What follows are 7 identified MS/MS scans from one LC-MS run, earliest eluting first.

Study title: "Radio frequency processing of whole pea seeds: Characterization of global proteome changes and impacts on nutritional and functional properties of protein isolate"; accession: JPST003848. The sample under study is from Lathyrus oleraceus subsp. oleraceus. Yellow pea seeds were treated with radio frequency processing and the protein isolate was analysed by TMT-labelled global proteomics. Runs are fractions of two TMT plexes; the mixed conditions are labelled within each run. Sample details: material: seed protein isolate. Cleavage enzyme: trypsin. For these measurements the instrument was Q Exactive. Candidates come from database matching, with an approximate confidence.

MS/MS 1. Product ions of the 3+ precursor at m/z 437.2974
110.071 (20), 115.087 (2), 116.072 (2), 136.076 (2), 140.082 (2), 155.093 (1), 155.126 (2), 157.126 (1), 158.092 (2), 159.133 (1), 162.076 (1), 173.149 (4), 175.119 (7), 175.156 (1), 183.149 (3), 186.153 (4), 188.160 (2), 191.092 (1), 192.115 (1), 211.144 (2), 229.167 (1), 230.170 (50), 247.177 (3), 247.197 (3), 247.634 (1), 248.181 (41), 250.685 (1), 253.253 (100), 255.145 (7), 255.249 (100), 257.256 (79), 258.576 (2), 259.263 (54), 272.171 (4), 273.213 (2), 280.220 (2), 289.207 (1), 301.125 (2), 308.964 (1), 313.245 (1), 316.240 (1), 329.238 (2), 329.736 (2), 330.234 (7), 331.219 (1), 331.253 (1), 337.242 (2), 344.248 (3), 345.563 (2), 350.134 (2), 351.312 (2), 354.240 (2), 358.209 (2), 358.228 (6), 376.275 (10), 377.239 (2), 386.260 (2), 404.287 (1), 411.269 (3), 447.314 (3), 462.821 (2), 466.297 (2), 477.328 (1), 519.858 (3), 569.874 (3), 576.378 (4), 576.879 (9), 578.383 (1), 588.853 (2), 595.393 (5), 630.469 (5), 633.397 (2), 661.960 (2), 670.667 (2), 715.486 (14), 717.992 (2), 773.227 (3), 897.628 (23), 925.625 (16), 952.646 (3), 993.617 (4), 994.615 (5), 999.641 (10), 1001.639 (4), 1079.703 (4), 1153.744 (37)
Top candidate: [TMT6plex]-QK[TMT6plex]PILPR (0.90)
Mods: a TMT 6/10/11-plex tag on the N-terminus and a TMT 6/10/11-plex tag on K2
Formula: C55[13C]8H110N14[15N]2O13
Explained peaks: 230.170 (intact tag) | 897.628 (a4) | 925.625 (b4) | 715.486 (b2) | 255.145 (y2-NH3) | 330.234 (a1) | 175.119 (y1) | 358.228 (b1) | 595.393 (y5) | 272.171 (y2) | 952.646 (y6) | 519.858 (b5++) | 158.092 (y1-NH3)

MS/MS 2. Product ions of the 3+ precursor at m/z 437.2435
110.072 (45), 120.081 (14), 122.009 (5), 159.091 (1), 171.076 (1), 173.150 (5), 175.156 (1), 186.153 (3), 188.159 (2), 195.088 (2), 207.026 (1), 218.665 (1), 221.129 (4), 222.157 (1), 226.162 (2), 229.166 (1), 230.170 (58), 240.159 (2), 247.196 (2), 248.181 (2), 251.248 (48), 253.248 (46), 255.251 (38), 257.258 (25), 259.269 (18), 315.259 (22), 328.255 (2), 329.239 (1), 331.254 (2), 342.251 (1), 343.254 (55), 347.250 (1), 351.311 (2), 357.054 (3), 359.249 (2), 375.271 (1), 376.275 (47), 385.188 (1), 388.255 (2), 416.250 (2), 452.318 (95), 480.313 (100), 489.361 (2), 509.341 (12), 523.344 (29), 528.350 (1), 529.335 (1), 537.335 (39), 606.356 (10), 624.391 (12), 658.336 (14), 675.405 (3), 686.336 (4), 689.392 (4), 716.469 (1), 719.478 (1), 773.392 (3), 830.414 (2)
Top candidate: [+229.1629]-LHGC[+45.9877]TFK[+229.1629] (0.90)
Explained peaks: 480.313 (b2) | 452.318 (a2) | 230.170 (intact tag) | 343.254 (b1) | 376.275 (y1) | 110.072 (Imm-H) | 537.335 (b3) | 523.344 (y2) | 315.259 (a1) | 120.081 (Imm-F) | 658.336 (a4) | 509.341 (a3) | 624.391 (y3) | 686.336 (b4) | 773.392 (y4) | 830.414 (y5) | 359.249 (y1-NH3) | 195.088 (internal-HG) | 207.026 (internal-GC[+45.9877]) | 385.188 (b5-H2O++)

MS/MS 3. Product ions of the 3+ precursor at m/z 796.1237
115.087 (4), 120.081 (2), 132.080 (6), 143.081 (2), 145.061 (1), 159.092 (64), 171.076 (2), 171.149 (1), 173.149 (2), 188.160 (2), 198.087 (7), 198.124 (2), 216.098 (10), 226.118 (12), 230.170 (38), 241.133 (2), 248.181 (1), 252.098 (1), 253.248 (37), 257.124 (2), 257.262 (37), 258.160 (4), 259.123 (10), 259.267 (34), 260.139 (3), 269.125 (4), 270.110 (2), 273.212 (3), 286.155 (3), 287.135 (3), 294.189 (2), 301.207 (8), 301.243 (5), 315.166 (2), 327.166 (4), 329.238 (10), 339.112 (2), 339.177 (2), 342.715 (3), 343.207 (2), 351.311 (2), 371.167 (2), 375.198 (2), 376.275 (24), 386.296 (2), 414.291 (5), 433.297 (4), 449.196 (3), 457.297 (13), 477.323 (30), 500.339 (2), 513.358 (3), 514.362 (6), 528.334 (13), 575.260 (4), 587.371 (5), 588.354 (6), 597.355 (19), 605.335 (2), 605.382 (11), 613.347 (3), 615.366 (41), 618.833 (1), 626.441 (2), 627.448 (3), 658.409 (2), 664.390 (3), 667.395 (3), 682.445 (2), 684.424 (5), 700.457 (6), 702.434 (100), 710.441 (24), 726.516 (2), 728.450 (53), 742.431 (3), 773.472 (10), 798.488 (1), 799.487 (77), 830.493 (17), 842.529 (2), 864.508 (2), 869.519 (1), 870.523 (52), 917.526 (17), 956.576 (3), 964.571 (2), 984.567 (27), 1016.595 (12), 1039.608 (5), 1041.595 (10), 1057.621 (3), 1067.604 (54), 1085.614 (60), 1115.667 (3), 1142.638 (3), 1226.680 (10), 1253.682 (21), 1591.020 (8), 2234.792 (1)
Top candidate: [TMT6plex]-VQASIAANTWVVSGAPQTK[TMT6plex] (0.99)
Mods: a TMT 6/10/11-plex tag on the N-terminus and a TMT 6/10/11-plex tag on K19
Formula: C101[13C]8H178N26[15N]2O31
Explained peaks: 702.434 (y4) | 799.487 (b6) | 159.092 (Imm-W) | 1085.614 (b9) | 1067.604 (b9-H2O) | 728.450 (b5) | 870.523 (b7) | 615.366 (b4) | 230.170 (intact tag) | 477.323 (y2) | 984.567 (b8) | 710.441 (b5-H2O) | 376.275 (y1) | 1253.682 (b10-H2O) | 597.355 (b4-H2O) | 917.526 (y7) | 830.493 (y6) | 528.334 (b3) | 457.297 (b2) | 226.118 (internal-PQ) | 1016.595 (y8) | 605.382 (y3) | 216.098 (internal-NT) | 773.472 (y5) | 329.238 (b1) | 198.087 (internal-NT-H2O) | 588.354 (y3-NH3) | 700.457 (a5) | 587.371 (y3-H2O) | 301.243 (a1) | 684.424 (y4-H2O) | 258.160 (internal-WV-CO) | 269.125 (internal-QAS-H2O) | 115.087 (internal-AA-CO) | 327.166 (internal-PQT) | 1057.621 (a9) | 342.715 (y4-H2O++) | 287.135 (internal-QAS) | 956.576 (a8) | 286.155 (internal-WV) | 1115.667 (y9) | 143.081 (internal-AA) | 198.124 (internal-PQ-CO) | 500.339 (a3) | 294.189 (y3-H2O++) | 257.124 (internal-AAN) | 343.207 (y4-NH3++) | 315.166 (internal-VSGA) | 842.529 (a7) | 145.061 (internal-SG)

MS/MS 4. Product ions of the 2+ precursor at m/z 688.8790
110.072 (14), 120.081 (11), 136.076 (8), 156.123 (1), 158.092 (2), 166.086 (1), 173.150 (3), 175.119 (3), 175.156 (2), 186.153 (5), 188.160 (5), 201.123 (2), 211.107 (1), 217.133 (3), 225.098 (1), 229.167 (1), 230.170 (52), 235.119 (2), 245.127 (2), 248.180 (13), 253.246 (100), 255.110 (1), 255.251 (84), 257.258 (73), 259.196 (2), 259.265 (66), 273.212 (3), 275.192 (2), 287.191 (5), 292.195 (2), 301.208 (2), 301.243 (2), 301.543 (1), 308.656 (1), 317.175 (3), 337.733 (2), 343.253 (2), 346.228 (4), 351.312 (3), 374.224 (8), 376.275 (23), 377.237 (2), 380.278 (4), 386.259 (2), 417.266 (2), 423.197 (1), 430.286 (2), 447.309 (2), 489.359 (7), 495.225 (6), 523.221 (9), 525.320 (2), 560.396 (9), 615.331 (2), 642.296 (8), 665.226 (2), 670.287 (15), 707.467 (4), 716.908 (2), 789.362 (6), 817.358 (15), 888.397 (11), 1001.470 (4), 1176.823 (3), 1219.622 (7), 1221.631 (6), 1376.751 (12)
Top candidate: [+229.1629]-GSC[+45.9877]FFALK[+229.1629] (0.90)
Explained peaks: 230.170 (intact tag) | 376.275 (y1) | 817.358 (b5) | 670.287 (b4) | 1376.751 (parent) | 120.081 (Imm-F) | 888.397 (b6) | 523.221 (b3) | 560.396 (y3) | 374.224 (b2) | 642.296 (a4) | 489.359 (y2) | 495.225 (a3) | 789.362 (a5) | 287.191 (b1) | 346.228 (a2) | 1001.470 (b7) | 707.467 (y4) | 259.196 (a1)

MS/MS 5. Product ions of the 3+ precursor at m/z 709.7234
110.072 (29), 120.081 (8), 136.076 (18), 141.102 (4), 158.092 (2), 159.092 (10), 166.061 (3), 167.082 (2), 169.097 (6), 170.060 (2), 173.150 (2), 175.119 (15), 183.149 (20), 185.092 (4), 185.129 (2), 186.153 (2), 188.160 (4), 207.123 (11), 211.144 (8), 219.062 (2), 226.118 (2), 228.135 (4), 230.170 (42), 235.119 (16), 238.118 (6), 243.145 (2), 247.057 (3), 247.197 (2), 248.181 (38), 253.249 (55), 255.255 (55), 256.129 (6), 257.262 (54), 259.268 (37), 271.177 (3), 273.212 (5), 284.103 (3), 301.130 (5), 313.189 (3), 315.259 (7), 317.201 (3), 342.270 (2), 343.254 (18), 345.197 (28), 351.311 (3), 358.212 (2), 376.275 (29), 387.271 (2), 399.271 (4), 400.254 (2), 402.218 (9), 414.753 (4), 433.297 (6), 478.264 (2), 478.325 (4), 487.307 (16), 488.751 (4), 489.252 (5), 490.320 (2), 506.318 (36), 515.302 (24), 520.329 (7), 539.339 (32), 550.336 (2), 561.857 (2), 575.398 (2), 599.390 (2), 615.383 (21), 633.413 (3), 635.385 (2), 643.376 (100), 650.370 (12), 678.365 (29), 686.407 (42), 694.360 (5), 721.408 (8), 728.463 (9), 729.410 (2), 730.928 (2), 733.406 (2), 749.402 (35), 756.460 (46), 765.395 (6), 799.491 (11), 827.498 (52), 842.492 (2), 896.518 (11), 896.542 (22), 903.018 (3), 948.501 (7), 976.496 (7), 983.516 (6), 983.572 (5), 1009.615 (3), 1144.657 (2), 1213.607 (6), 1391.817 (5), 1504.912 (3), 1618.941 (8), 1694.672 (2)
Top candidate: [+229.1629]-IYHLAC[+45.9877]PASPIFYK[+229.1629] (0.90)
Explained peaks: 643.376 (b3) | 827.498 (b5) | 756.460 (b4) | 686.407 (y3) | 230.170 (intact tag) | 506.318 (b2) | 539.339 (y2) | 110.072 (Imm-H) | 376.275 (y1) | 896.542 (y5) | 615.383 (a3) | 183.149 (internal-PI-CO) | 136.076 (Imm-Y) | 343.254 (b1) | 799.491 (y4) | 728.463 (a4) | 211.144 (internal-PI) | 120.081 (Imm-F) | 948.501 (a6) | 315.259 (a1) | 976.496 (b6) | 238.118 (internal-PAS-H2O) | 169.097 (internal-PA) | 256.129 (internal-PAS) | 1213.607 (b9-H2O) | 301.130 (internal-YH) | 983.572 (y6) | 489.252 (b6++ 13C) | 185.092 (internal-SP) | 478.325 (a2) | 488.751 (b6++) | 141.102 (internal-PA-CO) | 313.189 (b3-H2O++) | 247.057 (internal-C[+45.9877]P) | 358.212 (internal-PIF) | 167.082 (internal-SP-H2O) | 219.062 (internal-C[+45.9877]P-CO) | 185.129 (internal-LA)

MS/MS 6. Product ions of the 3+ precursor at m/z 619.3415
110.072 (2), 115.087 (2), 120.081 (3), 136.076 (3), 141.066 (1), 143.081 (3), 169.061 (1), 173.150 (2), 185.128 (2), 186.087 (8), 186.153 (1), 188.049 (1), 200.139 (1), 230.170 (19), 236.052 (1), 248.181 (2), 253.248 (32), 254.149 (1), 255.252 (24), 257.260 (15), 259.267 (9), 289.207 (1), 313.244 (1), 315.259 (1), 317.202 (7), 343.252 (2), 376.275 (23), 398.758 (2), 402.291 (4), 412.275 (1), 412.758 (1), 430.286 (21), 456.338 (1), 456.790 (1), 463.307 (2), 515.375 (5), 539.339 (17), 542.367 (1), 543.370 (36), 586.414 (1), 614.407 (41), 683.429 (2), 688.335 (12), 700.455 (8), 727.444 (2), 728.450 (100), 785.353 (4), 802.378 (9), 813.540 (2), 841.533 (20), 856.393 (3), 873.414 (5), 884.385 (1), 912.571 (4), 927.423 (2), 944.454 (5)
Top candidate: [+229.1629]-SLIANLAAANC[+45.9877]YK[+229.1629] (0.90)
Explained peaks: 728.450 (b5) | 614.407 (b4) | 543.370 (b3) | 376.275 (y1) | 430.286 (b2) | 841.533 (b6) | 230.170 (intact tag) | 539.339 (y2) | 688.335 (y3) | 802.378 (y4) | 186.087 (internal-AN) | 700.455 (a5) | 317.202 (b1) | 873.414 (y5) | 515.375 (a3) | 944.454 (y6) | 912.571 (b7) | 402.291 (a2) | 785.353 (y4-NH3) | 856.393 (y5-NH3) | 136.076 (Imm-Y) | 143.081 (internal-AA) | 813.540 (a6) | 115.087 (internal-AA-CO) | 927.423 (y6-NH3) | 185.128 (internal-IA) | 289.207 (a1) | 412.275 (b2-H2O) | 586.414 (a4)

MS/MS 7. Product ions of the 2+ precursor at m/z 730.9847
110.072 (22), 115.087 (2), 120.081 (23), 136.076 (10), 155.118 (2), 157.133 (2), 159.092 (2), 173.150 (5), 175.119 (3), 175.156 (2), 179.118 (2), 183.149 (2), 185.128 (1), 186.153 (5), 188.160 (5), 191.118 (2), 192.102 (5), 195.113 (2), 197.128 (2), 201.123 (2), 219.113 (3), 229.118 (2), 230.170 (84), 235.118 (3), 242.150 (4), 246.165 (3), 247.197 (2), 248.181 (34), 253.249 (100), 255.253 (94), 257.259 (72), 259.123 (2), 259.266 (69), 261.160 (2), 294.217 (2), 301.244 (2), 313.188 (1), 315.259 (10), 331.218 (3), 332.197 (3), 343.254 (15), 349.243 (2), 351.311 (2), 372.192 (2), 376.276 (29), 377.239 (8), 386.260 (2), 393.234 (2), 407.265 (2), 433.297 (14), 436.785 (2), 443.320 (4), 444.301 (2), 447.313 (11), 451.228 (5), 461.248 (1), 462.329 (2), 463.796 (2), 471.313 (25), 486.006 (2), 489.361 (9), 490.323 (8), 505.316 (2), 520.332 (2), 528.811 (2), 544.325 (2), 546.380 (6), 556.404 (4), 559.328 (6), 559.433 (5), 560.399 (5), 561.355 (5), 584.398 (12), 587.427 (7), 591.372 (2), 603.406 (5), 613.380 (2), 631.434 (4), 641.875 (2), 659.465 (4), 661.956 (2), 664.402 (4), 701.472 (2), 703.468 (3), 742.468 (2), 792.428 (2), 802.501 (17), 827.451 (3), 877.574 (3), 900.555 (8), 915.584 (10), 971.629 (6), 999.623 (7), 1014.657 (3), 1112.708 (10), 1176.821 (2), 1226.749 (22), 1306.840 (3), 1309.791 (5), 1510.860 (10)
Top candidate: [TMT6plex]-LQLFALVAK[TMT6plex] (0.99)
Mods: a TMT 6/10/11-plex tag on the N-terminus and a TMT 6/10/11-plex tag on K9
Formula: C65[13C]8H123N13[15N]2O15
Explained peaks: 230.170 (intact tag) | 376.276 (y1) | 471.313 (b2) | 120.081 (Imm-F) | 802.501 (b5) | 343.254 (b1) | 584.398 (b3) | 447.313 (y2) | 315.259 (a1) | 915.584 (b6) | 546.380 (y3) | 659.465 (y4) | 556.404 (a3) | 443.320 (a2) | 1014.657 (b7) | 877.574 (y6)